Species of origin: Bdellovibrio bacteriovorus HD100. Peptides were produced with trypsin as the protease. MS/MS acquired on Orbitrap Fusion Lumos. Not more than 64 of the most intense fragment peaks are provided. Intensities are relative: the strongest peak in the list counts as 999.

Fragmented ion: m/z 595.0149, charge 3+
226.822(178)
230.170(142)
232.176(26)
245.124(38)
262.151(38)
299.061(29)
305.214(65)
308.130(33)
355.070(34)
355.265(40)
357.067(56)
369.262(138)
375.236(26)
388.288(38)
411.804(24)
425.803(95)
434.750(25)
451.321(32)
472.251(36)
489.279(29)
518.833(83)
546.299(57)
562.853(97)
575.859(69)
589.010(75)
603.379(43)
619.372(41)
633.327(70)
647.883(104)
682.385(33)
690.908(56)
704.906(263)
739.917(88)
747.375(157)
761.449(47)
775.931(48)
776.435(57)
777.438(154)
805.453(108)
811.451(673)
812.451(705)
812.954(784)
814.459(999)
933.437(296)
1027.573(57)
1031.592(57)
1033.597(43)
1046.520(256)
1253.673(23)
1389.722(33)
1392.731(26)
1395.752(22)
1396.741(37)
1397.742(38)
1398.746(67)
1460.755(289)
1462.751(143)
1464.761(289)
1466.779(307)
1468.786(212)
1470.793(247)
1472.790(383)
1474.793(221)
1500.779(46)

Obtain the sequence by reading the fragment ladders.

The precursor's neutral mass is 1782.023 Da, given m/z 595.0149 and charge 3+.

y ladder (C-terminus first), start = water + proton (19.018):
y2 262.151: +243.133 = possibly R + S
y3 375.236: +113.085 = L/I
y4 489.279: +114.043 = N
y5 546.299: +57.020 = G
y6 633.327: +87.028 = S
y7 747.375: +114.048 = N
y ion 933.437: +186.062 = possibly W, or A + D, or E + G
y ion 1046.520: +113.083 = L/I
Remaining mass between the last y ion and MH+: 736.51 = K(+304.21) with the terminal +304.21

Together the steps give (+304.21)-K(+304.21)L[gap 186.062]NSGNL[gap 243.133], with each open stretch written as its mass. L = Leu or Ile.

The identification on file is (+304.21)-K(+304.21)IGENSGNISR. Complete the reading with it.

GE weighs 186.064, for the gap of 186.062.
SR weighs 243.133, for the gap of 243.133.
The peptide's calculated mass is 1782.024 Da.

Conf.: 0.99
Peak assignments: 245.12 [y(2)-17], 262.15 [y(2)], 305.21 [tag ion], 369.26 [b(1)(2+)], 375.24 [y(3)], 425.80 [b(2)(2+)], 472.25 [y(4)-17], 489.28 [y(4)], 518.83 [b(4)(2+)], 546.30 [y(5)], 575.86 [b(5)(2+)], 589.01 [prec-18(3+)], 619.37 [b(6)(2+)], 633.33 [y(6)], 647.88 [b(7)(2+)], 704.91 [b(8)(2+)], 747.38 [y(7)], 761.45 [b(9)(2+)], 933.44 [y(9)], 1046.52 [y(10)]